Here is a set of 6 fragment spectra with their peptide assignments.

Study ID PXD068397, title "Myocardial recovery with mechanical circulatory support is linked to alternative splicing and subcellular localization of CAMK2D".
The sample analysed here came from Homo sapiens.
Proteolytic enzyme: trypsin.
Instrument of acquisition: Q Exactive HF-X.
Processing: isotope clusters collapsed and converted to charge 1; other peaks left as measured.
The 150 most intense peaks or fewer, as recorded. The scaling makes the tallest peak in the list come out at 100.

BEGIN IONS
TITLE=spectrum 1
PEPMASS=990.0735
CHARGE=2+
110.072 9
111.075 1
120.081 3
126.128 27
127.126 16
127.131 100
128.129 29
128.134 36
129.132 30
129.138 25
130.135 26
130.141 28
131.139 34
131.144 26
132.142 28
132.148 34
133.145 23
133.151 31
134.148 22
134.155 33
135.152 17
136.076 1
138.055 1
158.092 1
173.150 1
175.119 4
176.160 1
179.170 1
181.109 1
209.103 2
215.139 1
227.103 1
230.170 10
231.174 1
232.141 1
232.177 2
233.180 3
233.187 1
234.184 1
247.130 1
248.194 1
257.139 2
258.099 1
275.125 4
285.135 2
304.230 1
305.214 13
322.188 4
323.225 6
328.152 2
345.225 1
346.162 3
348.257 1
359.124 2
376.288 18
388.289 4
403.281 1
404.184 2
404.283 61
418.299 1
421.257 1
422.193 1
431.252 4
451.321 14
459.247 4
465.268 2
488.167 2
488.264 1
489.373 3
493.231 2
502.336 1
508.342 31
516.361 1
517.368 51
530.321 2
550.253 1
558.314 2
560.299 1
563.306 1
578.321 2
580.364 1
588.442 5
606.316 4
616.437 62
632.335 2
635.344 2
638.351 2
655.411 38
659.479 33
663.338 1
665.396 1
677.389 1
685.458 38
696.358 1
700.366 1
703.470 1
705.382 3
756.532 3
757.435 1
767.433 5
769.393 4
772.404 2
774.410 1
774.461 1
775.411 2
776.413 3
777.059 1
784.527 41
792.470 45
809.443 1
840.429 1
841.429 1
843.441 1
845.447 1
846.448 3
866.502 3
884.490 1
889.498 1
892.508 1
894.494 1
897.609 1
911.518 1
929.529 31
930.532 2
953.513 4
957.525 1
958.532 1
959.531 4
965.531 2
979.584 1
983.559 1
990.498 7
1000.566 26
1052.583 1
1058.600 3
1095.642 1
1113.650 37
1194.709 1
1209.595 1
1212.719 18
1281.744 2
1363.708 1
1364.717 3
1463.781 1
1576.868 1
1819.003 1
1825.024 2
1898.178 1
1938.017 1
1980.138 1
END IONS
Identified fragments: 175.119 y1 +R, 1000.566 y8, 1113.650 y9 +L, 418.299 b1 +[TMTpro]-L, 517.368 b2 +V, 866.502 b4 +YW, 979.584 b5 +L, 158.092 y1-17, 1095.642 y9-18, 894.494 b12-17^2+, 489.373 a2, 136.076 immonium Y, 305.214 tag ion, 126.128 tag reporter, 127.126 tag reporter, 127.131 tag reporter, 128.129 tag reporter, 128.134 tag reporter, 129.132 tag reporter, 129.138 tag reporter, 130.135 tag reporter, 130.141 tag reporter, 131.139 tag reporter, 131.144 tag reporter, 132.142 tag reporter, 132.148 tag reporter, 133.145 tag reporter, 133.151 tag reporter, 134.148 tag reporter, 134.155 tag reporter, 135.152 tag reporter
Peptide candidates:
1. [TMTpro]-LVYWLEVALERQR, probable
PTMs: a TMTpro tag on the N-terminus
Molecular formula: C86[13C]7H148N22[15N]2O23
Protein's organism: Homo sapiens

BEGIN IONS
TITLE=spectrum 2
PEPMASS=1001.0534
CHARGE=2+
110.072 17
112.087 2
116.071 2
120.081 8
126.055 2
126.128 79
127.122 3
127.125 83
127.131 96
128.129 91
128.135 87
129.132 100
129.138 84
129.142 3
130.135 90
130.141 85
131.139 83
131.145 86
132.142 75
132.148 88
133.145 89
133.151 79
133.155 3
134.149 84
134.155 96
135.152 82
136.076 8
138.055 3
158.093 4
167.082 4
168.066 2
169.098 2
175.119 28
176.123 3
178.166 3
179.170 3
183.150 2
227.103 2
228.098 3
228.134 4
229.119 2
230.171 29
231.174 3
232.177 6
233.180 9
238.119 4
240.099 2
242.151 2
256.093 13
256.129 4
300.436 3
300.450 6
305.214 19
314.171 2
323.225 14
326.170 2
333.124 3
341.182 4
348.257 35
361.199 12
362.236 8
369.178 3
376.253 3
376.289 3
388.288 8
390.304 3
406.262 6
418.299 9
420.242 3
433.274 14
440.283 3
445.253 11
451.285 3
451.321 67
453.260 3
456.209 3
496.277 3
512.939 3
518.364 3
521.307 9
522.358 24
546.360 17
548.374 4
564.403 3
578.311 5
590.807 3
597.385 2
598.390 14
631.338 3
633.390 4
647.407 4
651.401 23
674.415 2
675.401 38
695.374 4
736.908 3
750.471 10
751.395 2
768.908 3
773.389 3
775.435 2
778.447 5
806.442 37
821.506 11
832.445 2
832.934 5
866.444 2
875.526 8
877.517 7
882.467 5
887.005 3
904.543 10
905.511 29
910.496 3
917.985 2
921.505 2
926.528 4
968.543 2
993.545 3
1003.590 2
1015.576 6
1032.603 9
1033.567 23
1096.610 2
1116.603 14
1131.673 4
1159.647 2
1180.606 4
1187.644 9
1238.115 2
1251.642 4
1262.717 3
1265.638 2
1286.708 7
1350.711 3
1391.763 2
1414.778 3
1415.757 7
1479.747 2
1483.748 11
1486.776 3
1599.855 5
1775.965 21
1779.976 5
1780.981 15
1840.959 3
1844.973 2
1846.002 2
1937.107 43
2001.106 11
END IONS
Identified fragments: 451.321 y1 +K[TMTpro], 522.358 y2 +A, 651.401 y3 +E, 750.471 y4 +V, 821.506 y5 +A, 968.543 y6 +M[Oxidation], 1096.610 y7 +Q, 362.236 b1 +[TMTpro]-G, 433.274 b2 +A, 546.360 b3 +L, 675.401 b4 +E, 806.442 b5 +M, 905.511 b6 +V, 1033.567 b7 +Q, 1180.606 b8 +M[Oxidation], 1251.642 b9 +A, 1350.711 b10 +V, 1479.747 b11 +E, 633.390 y3-18, 904.543 y6-64, 1032.603 y7-64, 1131.673 y8-64, 1262.717 y9-64, 1391.763 y10-64, 1116.603 b8-64, 1187.644 b9-64, 1286.708 b10-64, 1415.757 b11-64, 518.364 a3, 647.407 a4, 778.447 a5, 877.517 a6, 2001.106 parent, 314.171 int. ALE, 305.214 tag ion, 126.128 tag reporter, 127.122 tag reporter, 127.125 tag reporter, 127.131 tag reporter, 128.129 tag reporter, 128.135 tag reporter, 129.132 tag reporter, 129.138 tag reporter, 129.142 tag reporter, 130.135 tag reporter, 130.141 tag reporter, 131.139 tag reporter, 131.145 tag reporter, 132.142 tag reporter, 132.148 tag reporter, 133.145 tag reporter, 133.151 tag reporter, 133.155 tag reporter, 134.149 tag reporter, 134.155 tag reporter, 135.152 tag reporter
Peptide candidates:
1. [TMTpro]-GALEMVQM[Oxidation]AVEAK[TMTpro], confident
PTMs: a TMTpro tag on the N-terminus, oxidation on M8 and a TMTpro tag on K13
Molecular formula: C74[13C]14H151N17[15N]4O26S2
Protein's organism: Homo sapiens

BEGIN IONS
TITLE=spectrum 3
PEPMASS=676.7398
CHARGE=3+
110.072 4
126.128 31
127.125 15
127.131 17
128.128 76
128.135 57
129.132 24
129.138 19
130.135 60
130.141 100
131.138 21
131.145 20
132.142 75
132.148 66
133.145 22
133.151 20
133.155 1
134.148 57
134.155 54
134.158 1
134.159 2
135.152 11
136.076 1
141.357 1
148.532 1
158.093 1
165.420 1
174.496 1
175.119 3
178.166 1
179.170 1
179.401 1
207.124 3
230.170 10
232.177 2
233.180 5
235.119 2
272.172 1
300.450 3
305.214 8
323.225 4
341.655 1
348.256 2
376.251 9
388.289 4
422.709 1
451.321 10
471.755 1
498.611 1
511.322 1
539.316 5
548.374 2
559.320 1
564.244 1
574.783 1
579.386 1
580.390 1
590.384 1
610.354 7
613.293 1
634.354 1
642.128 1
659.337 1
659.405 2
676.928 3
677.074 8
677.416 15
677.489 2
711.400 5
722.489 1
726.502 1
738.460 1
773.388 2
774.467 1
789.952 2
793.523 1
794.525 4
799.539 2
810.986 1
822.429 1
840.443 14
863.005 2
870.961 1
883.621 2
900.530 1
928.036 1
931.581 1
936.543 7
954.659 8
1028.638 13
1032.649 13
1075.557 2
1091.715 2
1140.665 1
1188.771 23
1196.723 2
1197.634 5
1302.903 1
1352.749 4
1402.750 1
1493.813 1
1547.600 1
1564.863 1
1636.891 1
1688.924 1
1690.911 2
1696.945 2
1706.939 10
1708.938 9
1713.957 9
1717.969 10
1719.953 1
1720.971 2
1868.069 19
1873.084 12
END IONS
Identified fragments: 451.321 y1 +K[TMTpro], 883.621 y2 +K[TMTpro], 954.659 y3 +A, 1091.715 y4 +H, 1188.771 y5 +P, 659.405 y6^2+ +E, 376.251 b1 +[TMTpro]-A, 539.316 b2 +Y, 610.354 b3 +A, 711.400 b4 +T, 840.443 b5 +E, 822.429 b5-18, 348.256 a1, 511.322 a2, 738.460 int. PHAK[TMTpro], 110.072 immonium H, 136.076 immonium Y, 305.214 tag ion, 126.128 tag reporter, 127.125 tag reporter, 127.131 tag reporter, 128.128 tag reporter, 128.135 tag reporter, 129.132 tag reporter, 129.138 tag reporter, 130.135 tag reporter, 130.141 tag reporter, 131.138 tag reporter, 131.145 tag reporter, 132.142 tag reporter, 132.148 tag reporter, 133.145 tag reporter, 133.151 tag reporter, 133.155 tag reporter, 134.148 tag reporter, 134.155 tag reporter, 134.158 tag reporter, 134.159 tag reporter, 135.152 tag reporter
Peptide candidates:
1. [TMTpro]-AYATEPHAK[TMTpro]K[TMTpro], confident
PTMs: a TMTpro tag on the N-terminus, a TMTpro tag on K9 and a TMTpro tag on K10
Molecular formula: C74[13C]21H153N17[15N]6O24
Protein's organism: Homo sapiens

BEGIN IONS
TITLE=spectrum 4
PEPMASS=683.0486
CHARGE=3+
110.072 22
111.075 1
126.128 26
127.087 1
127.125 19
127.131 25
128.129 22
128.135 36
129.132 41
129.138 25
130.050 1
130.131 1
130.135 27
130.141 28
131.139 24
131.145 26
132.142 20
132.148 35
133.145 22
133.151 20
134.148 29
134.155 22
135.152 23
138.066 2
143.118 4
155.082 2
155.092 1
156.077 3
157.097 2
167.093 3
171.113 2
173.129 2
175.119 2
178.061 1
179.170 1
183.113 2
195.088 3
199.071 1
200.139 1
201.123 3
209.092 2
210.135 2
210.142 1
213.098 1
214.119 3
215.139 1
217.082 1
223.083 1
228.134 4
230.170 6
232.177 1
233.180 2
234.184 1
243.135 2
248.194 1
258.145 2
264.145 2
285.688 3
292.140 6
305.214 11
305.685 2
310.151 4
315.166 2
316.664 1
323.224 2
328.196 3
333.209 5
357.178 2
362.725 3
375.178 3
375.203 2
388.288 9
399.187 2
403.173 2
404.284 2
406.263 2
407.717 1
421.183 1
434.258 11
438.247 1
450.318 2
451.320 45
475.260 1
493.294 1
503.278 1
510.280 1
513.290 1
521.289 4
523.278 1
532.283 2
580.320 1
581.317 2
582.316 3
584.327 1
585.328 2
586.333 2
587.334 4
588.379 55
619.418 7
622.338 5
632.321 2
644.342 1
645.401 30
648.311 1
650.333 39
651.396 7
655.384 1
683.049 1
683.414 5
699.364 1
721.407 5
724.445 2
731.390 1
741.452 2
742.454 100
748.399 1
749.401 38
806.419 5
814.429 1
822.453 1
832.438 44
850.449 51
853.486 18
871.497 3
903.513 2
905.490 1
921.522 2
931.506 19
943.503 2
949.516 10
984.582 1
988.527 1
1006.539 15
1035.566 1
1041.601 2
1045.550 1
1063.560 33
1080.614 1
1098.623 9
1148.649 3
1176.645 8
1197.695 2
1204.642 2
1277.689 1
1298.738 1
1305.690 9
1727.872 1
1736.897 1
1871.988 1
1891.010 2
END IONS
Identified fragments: 451.320 y1 +K[TMTpro], 588.379 y2 +H, 645.401 y3 +G, 742.454 y4 +P, 871.497 y5 +E, 984.582 y6 +L, 1041.601 y7 +G, 1098.623 y8 +G, 1197.695 y9 +V, 1298.738 y10 +T, 434.258 b1 +[TMTpro]-E, 521.289 b2 +S, 650.333 b3 +E, 749.401 b4 +V, 850.449 b5 +T, 949.516 b6 +V, 1006.539 b7 +G, 1063.560 b8 +G, 1176.645 b9 +L, 1305.690 b10 +E, 724.445 y4-18, 853.486 y5-18, 1080.614 y8-18, 503.278 b2-18, 632.321 b3-18, 731.390 b4-18, 832.438 b5-18, 931.506 b6-18, 988.527 b7-18, 1045.550 b8-18, 406.263 a1, 493.294 a2, 622.338 a3, 721.407 a4, 822.453 a5, 921.522 a6, 1035.566 a8, 1148.649 a9, 1277.689 a10, 683.049 parent^3+, 127.087 int. PG-28, 143.118 int. GL-28, 155.082 int. PG, 157.097 int. VG, 167.093 int. GH-28, 171.113 int. GL, 173.129 int. VT-28, 183.113 int. VT-18, 195.088 int. GH, 199.071 int. SE-18, 201.123 int. VT, 214.119 int. VGG, 215.139 int. LE-28, 217.082 int. SE, 228.134 int. GGL, 243.135 int. LE, 258.145 int. TVG, 292.140 int. PGH, 315.166 int. TVGG, 357.178 int. GGLE, 421.183 int. EPGH, 110.072 immonium H, 305.214 tag ion, 126.128 tag reporter, 127.125 tag reporter, 127.131 tag reporter, 128.129 tag reporter, 128.135 tag reporter, 129.132 tag reporter, 129.138 tag reporter, 130.131 tag reporter, 130.135 tag reporter, 130.141 tag reporter, 131.139 tag reporter, 131.145 tag reporter, 132.142 tag reporter, 132.148 tag reporter, 133.145 tag reporter, 133.151 tag reporter, 134.148 tag reporter, 134.155 tag reporter, 135.152 tag reporter, 111.075 immonium H isotope
Peptide candidates:
1. [TMTpro]-ESEVTVGGLEPGHK[TMTpro], confident
PTMs: a TMTpro tag on the N-terminus and a TMTpro tag on K14
Molecular formula: C77[13C]14H149N19[15N]4O29
Protein's organism: Homo sapiens

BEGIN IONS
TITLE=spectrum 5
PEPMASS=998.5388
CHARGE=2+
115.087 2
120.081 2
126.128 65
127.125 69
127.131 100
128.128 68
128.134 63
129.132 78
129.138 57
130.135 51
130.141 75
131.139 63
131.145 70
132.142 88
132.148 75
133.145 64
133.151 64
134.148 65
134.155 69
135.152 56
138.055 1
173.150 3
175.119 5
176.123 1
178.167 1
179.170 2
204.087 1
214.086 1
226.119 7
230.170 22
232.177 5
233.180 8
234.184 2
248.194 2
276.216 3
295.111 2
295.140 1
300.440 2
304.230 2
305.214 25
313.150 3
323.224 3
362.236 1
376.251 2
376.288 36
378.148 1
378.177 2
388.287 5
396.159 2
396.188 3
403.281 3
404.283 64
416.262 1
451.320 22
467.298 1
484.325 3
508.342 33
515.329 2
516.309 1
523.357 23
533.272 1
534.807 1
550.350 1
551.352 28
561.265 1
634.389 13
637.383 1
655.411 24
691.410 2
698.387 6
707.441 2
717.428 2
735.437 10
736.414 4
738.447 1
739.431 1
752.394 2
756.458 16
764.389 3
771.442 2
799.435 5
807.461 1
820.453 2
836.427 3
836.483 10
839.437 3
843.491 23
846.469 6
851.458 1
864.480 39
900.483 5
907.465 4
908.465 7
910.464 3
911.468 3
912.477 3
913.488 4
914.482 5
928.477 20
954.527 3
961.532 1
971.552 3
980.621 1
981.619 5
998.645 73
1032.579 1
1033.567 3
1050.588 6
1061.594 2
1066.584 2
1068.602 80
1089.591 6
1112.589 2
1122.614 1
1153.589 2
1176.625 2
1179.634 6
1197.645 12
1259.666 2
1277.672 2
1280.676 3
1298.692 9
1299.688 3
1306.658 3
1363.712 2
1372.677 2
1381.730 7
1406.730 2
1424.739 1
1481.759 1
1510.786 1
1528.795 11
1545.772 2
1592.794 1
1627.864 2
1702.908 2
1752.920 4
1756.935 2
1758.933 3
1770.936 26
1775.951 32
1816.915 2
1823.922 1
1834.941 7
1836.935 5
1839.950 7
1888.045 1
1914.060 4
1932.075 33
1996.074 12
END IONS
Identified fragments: 451.320 y1 +K[TMTpro], 508.342 y2 +G, 655.411 y3 +F, 756.458 y4 +T, 843.491 y5 +S, 971.552 y6 +Q, 1068.602 y7 +P, 534.807 y7^2+, 1197.645 y8 +E, 1298.692 y9 +T, 1592.794 y11 +FM[Oxidation], 404.283 b1 +[TMTpro]-V, 551.352 b2 +F, 698.387 b3 +M[Oxidation], 799.435 b4 +T, 928.477 b5 +E, 1153.589 b7 +PQ, 1545.772 b11, 738.447 y4-18, 739.431 y4-17, 954.527 y6-17, 1050.588 y7-18, 1179.634 y8-18, 1280.676 y9-18, 1381.730 y10-64, 1528.795 y11-64, 634.389 b3-64, 735.437 b4-64, 864.480 b5-64, 910.464 b5-18, 961.532 b6-64, 1089.591 b7-64, 1176.625 b8-64, 1277.672 b9-64, 1424.739 b10-64, 1481.759 b11-64, 376.288 a1, 523.357 a2, 771.442 a4, 900.483 a5, 1996.074 parent, 226.119 int. PQ, 295.111 int. FM[Oxidation], 295.140 int. PQS-18, 313.150 int. PQS, 378.148 int. FM[Oxidation]T-18, 396.159 int. FM[Oxidation]T, 561.265 int. PQSTF, 120.081 immonium F, 305.214 tag ion, 126.128 tag reporter, 127.125 tag reporter, 127.131 tag reporter, 128.128 tag reporter, 128.134 tag reporter, 129.132 tag reporter, 129.138 tag reporter, 130.135 tag reporter, 130.141 tag reporter, 131.139 tag reporter, 131.145 tag reporter, 132.142 tag reporter, 132.148 tag reporter, 133.145 tag reporter, 133.151 tag reporter, 134.148 tag reporter, 134.155 tag reporter, 135.152 tag reporter, 911.468 b5-18 isotope, 1299.688 y9 isotope
Peptide candidates:
1. [TMTpro]-VFM[Oxidation]TEPQSTFGK[TMTpro], confident
PTMs: a TMTpro tag on the N-terminus, oxidation on M3 and a TMTpro tag on K12
Molecular formula: C78[13C]14H144N16[15N]4O26S
Protein's organism: Homo sapiens

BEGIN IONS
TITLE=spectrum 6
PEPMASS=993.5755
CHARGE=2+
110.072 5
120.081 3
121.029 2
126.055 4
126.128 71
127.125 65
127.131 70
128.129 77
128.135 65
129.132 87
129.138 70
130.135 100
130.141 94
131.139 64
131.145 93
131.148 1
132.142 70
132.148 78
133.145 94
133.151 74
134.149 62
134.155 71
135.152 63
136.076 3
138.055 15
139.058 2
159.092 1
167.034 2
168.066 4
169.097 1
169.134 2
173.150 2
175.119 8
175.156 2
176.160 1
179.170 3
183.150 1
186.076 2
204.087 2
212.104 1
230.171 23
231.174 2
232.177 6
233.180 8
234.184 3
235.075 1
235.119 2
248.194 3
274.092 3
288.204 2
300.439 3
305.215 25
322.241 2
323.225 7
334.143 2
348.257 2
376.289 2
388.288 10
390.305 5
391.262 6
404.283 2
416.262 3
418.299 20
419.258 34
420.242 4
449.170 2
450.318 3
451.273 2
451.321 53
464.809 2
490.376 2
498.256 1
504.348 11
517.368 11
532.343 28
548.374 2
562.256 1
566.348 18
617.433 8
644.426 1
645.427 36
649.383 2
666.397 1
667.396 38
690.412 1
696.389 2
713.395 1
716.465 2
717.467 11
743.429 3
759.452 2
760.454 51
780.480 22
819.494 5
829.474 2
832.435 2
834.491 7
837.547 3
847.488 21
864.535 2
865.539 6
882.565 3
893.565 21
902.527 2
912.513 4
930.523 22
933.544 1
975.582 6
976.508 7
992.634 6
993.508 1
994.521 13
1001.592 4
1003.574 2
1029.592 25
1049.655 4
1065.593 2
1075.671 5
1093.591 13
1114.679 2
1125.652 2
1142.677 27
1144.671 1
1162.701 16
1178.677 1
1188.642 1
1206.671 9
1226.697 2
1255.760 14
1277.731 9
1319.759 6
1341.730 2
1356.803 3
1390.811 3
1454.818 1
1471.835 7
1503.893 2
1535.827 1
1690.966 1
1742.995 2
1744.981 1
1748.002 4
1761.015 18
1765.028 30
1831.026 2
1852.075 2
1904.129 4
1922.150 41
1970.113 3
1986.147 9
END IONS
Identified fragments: 451.321 y1 +K[TMTpro], 566.348 y2 +D, 667.396 y3 +T, 780.480 y4 +I, 893.565 y5 +L, 1226.697 y8 +SM[Oxidation]V, 1341.730 y9 +D, 1454.818 y10 +L, 419.258 b1 +[TMTpro]-N, 532.343 b2 +L, 645.427 b3 +L, 760.454 b4 +D, 847.488 b5 +S, 1093.591 b7 +M[Oxidation]V, 1206.671 b8 +L, 1319.759 b9 +I, 1535.827 b11 +TD, 649.383 y3-18, 1075.671 y7-64, 1162.701 y8-64, 1277.731 y9-64, 1390.811 y10-64, 1503.893 y11-64, 743.429 b4-17, 829.474 b5-18, 930.523 b6-64, 976.508 b6-18, 1029.592 b7-64, 1142.677 b8-64, 1255.760 b9-64, 1356.803 b10-64, 1471.835 b11-64, 391.262 a1, 504.348 a2, 617.433 a3, 819.494 a5, 1065.593 a7, 1178.677 a8, 1986.147 parent, 235.075 int. SM[Oxidation], 334.143 int. SM[Oxidation]V, 449.170 int. DSM[Oxidation]V, 305.215 tag ion, 126.128 tag reporter, 127.125 tag reporter, 127.131 tag reporter, 128.129 tag reporter, 128.135 tag reporter, 129.132 tag reporter, 129.138 tag reporter, 130.135 tag reporter, 130.141 tag reporter, 131.139 tag reporter, 131.145 tag reporter, 131.148 tag reporter, 132.142 tag reporter, 132.148 tag reporter, 133.145 tag reporter, 133.151 tag reporter, 134.149 tag reporter, 134.155 tag reporter, 135.152 tag reporter
Peptide candidates:
1. [TMTpro]-NLLDSM[Oxidation]VLITDK[TMTpro], confident
PTMs: a TMTpro tag on the N-terminus, oxidation on M6 and a TMTpro tag on K12
Molecular formula: C75[13C]14H154N16[15N]4O27S
Protein's organism: Homo sapiens